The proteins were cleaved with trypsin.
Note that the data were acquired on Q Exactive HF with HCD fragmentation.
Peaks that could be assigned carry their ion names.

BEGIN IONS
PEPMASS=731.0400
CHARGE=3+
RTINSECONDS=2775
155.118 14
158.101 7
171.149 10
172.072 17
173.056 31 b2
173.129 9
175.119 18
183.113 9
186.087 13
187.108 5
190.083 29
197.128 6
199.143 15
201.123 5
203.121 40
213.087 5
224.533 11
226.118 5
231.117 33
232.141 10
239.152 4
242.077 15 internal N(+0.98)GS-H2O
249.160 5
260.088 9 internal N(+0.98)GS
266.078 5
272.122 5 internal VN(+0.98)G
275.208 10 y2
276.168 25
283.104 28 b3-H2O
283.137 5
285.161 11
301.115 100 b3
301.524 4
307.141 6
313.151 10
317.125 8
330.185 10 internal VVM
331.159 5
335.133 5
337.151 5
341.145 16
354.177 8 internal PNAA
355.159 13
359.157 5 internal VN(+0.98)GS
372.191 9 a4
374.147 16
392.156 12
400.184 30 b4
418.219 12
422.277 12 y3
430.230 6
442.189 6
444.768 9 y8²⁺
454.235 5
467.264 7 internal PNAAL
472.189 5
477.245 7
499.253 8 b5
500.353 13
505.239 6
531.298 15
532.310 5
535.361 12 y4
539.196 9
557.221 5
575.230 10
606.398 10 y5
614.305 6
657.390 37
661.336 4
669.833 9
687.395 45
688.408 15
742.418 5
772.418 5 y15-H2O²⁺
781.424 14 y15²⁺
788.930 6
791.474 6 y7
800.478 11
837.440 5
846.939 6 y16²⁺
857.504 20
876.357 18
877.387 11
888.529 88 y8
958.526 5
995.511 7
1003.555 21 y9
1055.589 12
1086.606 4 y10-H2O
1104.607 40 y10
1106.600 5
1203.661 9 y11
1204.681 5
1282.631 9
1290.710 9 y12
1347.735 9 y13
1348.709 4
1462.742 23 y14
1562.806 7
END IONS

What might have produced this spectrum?
DGQVVMVN(+0.98)GSVTDPNAALFKK (confidence 0.95)

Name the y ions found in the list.
y2, y3, y4, y5, y7, y8, y9, y10, y11, y12, y13, y14, y15 and y16.

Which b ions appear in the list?
b2, b3, b4 and b5.

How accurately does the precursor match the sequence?
The m/z should be 731.0403 in theory, so the error is -0.4 ppm.

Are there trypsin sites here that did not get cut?
Missed cleavages: 1; C-terminal to K20.